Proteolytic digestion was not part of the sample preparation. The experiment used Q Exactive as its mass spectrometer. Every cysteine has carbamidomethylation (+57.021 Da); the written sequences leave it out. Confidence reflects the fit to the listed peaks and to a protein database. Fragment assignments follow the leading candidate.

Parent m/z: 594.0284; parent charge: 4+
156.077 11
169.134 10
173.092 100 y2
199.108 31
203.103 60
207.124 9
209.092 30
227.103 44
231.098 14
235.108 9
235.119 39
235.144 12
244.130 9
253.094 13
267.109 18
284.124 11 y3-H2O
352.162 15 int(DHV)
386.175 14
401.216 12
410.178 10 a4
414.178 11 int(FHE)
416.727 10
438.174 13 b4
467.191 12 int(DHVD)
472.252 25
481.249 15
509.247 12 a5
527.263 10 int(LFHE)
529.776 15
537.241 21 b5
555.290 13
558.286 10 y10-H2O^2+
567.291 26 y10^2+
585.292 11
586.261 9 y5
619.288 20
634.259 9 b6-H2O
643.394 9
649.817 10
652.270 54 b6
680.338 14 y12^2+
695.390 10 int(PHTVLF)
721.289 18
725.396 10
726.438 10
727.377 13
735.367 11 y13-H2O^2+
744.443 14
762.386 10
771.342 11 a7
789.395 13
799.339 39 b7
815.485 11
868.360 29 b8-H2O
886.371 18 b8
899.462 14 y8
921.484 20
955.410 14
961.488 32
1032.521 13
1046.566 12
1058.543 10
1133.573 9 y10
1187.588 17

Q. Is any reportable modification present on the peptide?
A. None to report.

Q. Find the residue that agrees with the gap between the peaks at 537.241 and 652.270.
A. A gap of 115.029 fits aspartate (D), residue mass 115.027.

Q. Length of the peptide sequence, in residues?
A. Peptide length = 21 residues.

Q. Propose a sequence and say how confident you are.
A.
1) GQDHVDFSQPEPHTVLFHEPG (0.99)